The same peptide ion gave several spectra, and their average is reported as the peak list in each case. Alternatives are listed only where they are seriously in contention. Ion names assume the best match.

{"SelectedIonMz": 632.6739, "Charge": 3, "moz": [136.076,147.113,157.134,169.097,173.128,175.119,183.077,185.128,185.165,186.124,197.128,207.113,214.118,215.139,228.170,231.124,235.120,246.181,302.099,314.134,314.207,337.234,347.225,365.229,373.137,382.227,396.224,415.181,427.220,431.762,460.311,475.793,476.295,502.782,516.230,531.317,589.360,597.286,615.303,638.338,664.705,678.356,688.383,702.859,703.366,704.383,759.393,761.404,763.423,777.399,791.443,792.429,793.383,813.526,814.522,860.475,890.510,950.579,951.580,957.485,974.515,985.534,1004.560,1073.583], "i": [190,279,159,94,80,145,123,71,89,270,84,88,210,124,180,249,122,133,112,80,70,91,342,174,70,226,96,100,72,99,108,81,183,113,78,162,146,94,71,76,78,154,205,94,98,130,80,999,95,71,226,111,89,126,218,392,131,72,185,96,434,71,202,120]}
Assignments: 147.113 -> y1, 228.170 -> b2, 246.181 -> y2, 302.099 -> int(GDE), 314.134 -> int(PSE), 314.207 -> int(ITV), 337.234 -> a3, 347.225 -> y3, 365.229 -> b3, 396.224 -> b7++, 415.181 -> int(GDEI), 427.220 -> int(PSEI), 460.311 -> y4, 502.782 -> b9++, 589.360 -> y5, 678.356 -> b6, 704.383 -> y6, 761.404 -> y7, 791.443 -> b7, 890.510 -> b8, 1004.560 -> b9
Peptide call: VKHPSEIVNV[+31.9898]GDEITVK
Match probability: 0.99
Modifications: dioxidation on V10; Share of listed intensity explained: 40%; Protein: Small ribosomal subunit protein bS1 (rpsA, P0AG67); Protein positions: 228-244

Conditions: The sample analysed here came from Escherichia coli. Peptide fragmentation: HCD.